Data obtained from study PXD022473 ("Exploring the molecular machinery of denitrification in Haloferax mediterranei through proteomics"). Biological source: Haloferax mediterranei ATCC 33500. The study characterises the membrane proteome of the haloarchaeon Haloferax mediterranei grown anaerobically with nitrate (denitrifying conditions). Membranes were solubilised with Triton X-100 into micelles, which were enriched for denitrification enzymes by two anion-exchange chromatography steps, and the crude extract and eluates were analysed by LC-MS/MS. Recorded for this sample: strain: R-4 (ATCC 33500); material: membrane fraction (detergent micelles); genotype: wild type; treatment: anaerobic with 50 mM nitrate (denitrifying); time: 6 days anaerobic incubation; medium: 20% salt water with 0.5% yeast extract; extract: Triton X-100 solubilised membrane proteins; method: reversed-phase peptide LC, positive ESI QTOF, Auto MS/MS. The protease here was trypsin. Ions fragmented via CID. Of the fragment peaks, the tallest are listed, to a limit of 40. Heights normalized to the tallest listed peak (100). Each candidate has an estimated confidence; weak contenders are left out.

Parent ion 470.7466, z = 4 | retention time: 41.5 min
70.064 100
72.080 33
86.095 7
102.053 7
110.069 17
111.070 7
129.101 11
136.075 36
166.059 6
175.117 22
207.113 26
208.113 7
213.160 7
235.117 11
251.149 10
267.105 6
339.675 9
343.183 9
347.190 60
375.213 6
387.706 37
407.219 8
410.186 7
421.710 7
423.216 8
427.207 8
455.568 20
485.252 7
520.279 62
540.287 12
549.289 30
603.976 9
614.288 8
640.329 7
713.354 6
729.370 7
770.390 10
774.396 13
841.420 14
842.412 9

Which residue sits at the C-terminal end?
Arginine, i.e. R.

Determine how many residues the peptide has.
It has 17 residues.

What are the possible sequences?
AYLHEVGAPPAPHLHDR [99%]

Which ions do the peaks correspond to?
70.064 = P immonium | 520.279 = y9 2+ | 347.190 = y9 3+ | 387.706 = y6 2+ | 136.075 = Y immonium | 72.080 = V immonium | 549.289 = y15 3+ | 207.113 = a2 | 175.117 = y1 | 110.069 = H immonium | 841.420 = b8 | 774.396 = y6 | 540.287 = y4 | 235.117 = int(PH) | 251.149 = int(LH) | 770.390 = b7 | 427.207 = y3 | 614.288 = b5 | 423.216 = y7 2+ | 410.186 = y3-NH3 | 86.095 = L/I immonium | 485.252 = b4 | 713.354 = b6